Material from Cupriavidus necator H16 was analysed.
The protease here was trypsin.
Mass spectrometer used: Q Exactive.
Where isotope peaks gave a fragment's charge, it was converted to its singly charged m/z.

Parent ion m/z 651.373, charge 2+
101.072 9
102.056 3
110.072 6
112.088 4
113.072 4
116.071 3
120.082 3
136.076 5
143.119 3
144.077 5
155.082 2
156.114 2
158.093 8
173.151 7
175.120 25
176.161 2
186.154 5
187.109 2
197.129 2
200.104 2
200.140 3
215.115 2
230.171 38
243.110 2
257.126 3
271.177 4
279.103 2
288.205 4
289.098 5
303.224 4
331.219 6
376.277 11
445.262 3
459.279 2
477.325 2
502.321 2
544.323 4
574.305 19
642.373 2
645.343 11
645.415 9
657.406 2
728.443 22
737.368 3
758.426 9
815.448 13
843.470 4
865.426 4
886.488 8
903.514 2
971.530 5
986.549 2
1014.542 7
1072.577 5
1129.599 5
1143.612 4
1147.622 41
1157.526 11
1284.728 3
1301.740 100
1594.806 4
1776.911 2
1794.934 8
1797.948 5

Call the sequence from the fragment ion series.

Given a precursor m/z of 651.373 and a charge of 2+, the neutral mass equals 1300.731 Da.

Series: y; read from: C-terminus; start: water plus a proton (19.018):
y1 175.120: +156.102 = R
y2 288.205: +113.085 = L/I
y(n) 544.323: +256.118 = maybe Q + Q
y(n) 657.406: +113.083 = L/I
y(n) 728.443: +71.037 = A
y(n) 843.470: +115.027 = D
y(n) 971.530: +128.060 = Q
Last y -> MH+ (whole peptide): 330.21 = T with the terminal +229.16

Stepping through the b ions from the N-terminus, beginning from a proton (1.007):
b1 331.219: +330.212 = T with the terminal +229.16
b2 459.279: +128.060 = Q
b3 574.305: +115.026 = D
b4 645.343: +71.038 = A
b5 758.426: +113.083 = L/I
b6 815.448: +57.022 = G
b7 886.488: +71.040 = A
b8 1014.542: +128.054 = Q
MH+ less water exceeds the last b ion by 269.19, corresponding to a mass that would fit L/I + R

Peptide match [TMT6plex]-TQDALGAQLR; calc. mass 1300.730 Da. Telling L from I takes more than these masses.

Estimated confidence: high, 99%
Peak labels: imm Q (101.07), imm R-NH3 (112.09), y1-NH3 (158.09), y1 (175.12), whole tag (230.17), int. GAQ (257.13), y2-NH3 (271.18), y2 (288.21), a1 (303.22), b1 (331.22), b2 (459.28), y5 (544.32), b3 (574.31), prec-H2O^2+ (642.37), b4 (645.34), y6 (657.41), y7 (728.44), b5 (758.43), b6 (815.45), y8 (843.47), b7 (886.49), y9 (971.53), a8 (986.55), b8 (1014.54), prec (1301.74)